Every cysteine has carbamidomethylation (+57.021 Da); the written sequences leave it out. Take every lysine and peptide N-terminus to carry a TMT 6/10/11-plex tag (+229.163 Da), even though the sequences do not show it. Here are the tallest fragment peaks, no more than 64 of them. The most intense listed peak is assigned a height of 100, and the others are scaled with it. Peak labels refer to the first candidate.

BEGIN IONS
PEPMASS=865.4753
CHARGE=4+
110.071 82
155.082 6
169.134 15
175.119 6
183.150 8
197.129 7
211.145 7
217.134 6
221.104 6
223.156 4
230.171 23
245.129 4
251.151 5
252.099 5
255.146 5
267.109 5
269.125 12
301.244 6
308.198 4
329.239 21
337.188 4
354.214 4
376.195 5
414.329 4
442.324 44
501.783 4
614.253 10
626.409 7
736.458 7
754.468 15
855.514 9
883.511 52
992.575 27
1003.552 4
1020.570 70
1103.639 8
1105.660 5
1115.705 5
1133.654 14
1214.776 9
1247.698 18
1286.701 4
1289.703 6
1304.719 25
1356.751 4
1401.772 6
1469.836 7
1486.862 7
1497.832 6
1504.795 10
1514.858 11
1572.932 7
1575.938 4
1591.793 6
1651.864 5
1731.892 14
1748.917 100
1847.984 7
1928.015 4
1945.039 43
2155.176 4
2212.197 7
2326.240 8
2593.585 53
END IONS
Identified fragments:
y1 +R	175.119
y3 +NS	376.195
y7	1103.639
y9 +GE	1289.703
y11 +TN	1504.795
y12 +F	1651.864
y13 +P	1748.917
y14 +V	1847.984
y15 +P	1945.039
y17 +PL	2155.176
y18 +G	2212.197
y19 +N	2326.240
b1 +V	329.239
b2 +I	442.324
b4 +PS	626.409
b5 +Q	754.468
b6 +E	883.511
b7 +H	1020.570
b8 +L	1133.654
b9 +N	1247.698
b10 +G	1304.719
b11 +P	1401.772
b12 +L	1514.858
y13-NH3	1731.892
y15-NH3	1928.015
b5-H2O	736.458
b7-NH3	1003.552
b7-H2O^2+	501.783
b10-H2O	1286.701
b12-NH3	1497.832
a1	301.244
a2	414.329
a6	855.514
a7	992.575
a8	1105.660
a12	1486.862
int. GP	155.082
int. PV-CO	169.134
int. IP-CO	183.150
int. PV	197.129
int. IP	211.145
int. PF-CO	217.134
int. HL-CO	223.156
int. PF	245.129
int. HL	251.151
int. EH	267.109
int. NGP	269.125
int. PLP	308.198
immonium H	110.071
whole tag	230.171
Peptide call: VIPSQEHLNGPLPVPFTNGEIQKENSR, almost certain
Formula: C148[13C]8H250N40[15N]2O46
Calculated mass: 3457.8723 Da
Cleavages seen: 19 of 26
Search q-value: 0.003
From protein: Na(+)/H(+) exchange regulatory cofactor NHE-RF1 (NHERF1, O14745)
Residues whose order the peaks leave open: P3-S4, T17-N18, G19-E20, I21-E24, N25-S26

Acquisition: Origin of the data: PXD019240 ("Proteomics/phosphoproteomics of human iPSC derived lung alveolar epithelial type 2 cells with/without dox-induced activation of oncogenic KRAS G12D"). The sample was sourced from Homo sapiens. The protease here was trypsin. The mass spectrometer used for acquisition was Q Exactive HF-X. Charge deconvolution was applied to those fragments whose charge was readable.